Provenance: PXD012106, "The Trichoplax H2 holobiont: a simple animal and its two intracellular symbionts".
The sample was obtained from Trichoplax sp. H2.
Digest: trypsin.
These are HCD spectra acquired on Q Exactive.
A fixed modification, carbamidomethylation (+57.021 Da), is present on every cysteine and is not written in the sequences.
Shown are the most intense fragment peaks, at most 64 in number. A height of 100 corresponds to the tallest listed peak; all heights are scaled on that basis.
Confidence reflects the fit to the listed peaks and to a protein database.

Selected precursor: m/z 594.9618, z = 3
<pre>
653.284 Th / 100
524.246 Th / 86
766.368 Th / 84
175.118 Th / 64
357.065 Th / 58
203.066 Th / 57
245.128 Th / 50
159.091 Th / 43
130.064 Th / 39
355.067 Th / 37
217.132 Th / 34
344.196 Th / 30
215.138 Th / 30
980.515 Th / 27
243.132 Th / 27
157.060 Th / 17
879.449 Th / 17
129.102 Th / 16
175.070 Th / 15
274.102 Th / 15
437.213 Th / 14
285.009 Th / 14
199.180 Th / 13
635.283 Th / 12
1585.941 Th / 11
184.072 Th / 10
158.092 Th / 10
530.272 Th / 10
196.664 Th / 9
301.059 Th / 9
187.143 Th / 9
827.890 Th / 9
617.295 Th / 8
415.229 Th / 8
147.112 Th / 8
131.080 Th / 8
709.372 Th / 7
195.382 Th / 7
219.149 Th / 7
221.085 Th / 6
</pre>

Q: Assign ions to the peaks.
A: y1-NH3 158.092 | imm(W) 159.091 | a2 175.070 | y1 175.118 | TL-CO internal 187.143 | b2 203.066 | TL internal 215.138 | PF-CO internal 217.132 | IE internal 243.132 | PF internal 245.128 | b3 274.102 | PFV internal 344.196 | APFV internal 415.229 | y3 437.213 | y4 524.246 | PFVW internal 530.272 | b6 617.295 | y5-H2O 635.283 | y5 653.284 | y6 766.368 | y7 879.449 | y8 980.515

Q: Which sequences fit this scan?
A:
1. SDAPFVWTLIESFDR, probability 0.99

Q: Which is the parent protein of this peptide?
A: Fibrinogen C-terminal domain-containing protein (TRIADDRAFT_59880, B3S6P6, Trichoplax adhaerens), residues 70 to 84 (other genes whose proteins hold it: 2).

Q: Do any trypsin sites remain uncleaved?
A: None were missed.

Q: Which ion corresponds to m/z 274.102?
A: m/z 274.102 is b3: the first 3 residues (SDA), charge 1+.